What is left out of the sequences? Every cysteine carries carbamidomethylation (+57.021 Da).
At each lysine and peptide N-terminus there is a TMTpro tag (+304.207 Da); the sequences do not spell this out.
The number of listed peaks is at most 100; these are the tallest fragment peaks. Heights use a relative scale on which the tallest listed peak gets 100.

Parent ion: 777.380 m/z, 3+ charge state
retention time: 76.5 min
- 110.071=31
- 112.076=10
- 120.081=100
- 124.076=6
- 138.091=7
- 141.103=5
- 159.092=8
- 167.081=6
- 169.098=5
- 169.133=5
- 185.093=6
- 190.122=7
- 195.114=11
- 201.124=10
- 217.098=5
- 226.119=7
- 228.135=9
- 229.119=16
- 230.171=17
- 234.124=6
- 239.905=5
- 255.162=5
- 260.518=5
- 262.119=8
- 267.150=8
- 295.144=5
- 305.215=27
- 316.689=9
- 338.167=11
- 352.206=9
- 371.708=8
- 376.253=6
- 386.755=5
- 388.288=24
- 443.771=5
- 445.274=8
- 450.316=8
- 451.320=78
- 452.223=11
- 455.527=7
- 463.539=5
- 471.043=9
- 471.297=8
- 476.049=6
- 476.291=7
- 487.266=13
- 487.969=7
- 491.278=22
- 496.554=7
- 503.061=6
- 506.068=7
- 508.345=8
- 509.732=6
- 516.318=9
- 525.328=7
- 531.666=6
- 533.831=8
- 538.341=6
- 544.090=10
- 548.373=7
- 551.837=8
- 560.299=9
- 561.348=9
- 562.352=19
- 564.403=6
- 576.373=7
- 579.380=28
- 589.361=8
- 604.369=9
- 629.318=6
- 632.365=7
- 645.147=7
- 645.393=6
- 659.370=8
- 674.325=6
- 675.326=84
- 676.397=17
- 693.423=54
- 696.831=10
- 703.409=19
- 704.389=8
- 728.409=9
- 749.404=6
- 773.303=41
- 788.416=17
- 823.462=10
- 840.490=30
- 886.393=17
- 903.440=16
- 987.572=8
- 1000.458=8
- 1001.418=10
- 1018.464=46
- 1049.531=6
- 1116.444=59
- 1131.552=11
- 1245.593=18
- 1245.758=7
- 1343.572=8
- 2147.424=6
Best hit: AS(ph)DDLDDLNFFNQK
Reliability: 0.99
Next best: none
Modifications: phosphorylation on S2
Elemental formula: C87[13C]14H155N20[15N]4O36P
Cleavages seen: 10 of 13
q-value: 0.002
From protein: Eukaryotic translation initiation factor 2 subunit 2 (EIF2S2, P20042)
Precursor neutral mass: 2329.118 Da
Peptide ends: one end was not made by the enzyme
Residues the ladder does not order: S2-D4, L8-N9
Peak assignments: 120.081 imm F, 675.326 b4-98, 451.320 y1, 1116.444 b7, 693.423 y3, 1018.464 b7-98, 773.303 b4, 840.490 y4, 579.380 y2, 305.215 cleaved tag, 562.352 y2-17, 1245.593 b9-98, 886.393 b5, 676.397 y3-17, 788.416 b5-98, 903.440 b6-98, 229.119 int. DL, 1131.552 b8-98, 823.462 y4-17, 201.124 int. DL-28, 1001.418 b6, 560.299 b3-98, 228.135 int. LN, 1343.572 b9, 445.274 b2-98, 262.119 int. NF, 267.150 int. FF-28, 376.253 b1, 234.124 int. NF-28, 295.144 int. FF

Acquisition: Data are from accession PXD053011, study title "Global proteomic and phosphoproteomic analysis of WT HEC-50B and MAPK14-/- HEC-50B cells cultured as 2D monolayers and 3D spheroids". The sample was taken from Homo sapiens. Sample conditions: strain: HEC-50B; material: cells; time: 12 days culture; extract: phosphopeptides (Fe-NTA enrichment); mixed conditions: wild type and MAPK14 knockout, 2D monolayer and 3D spheroid; fraction: 4. Protease for the digest: trypsin. Run on Orbitrap Exploris 480, fragmented with HCD.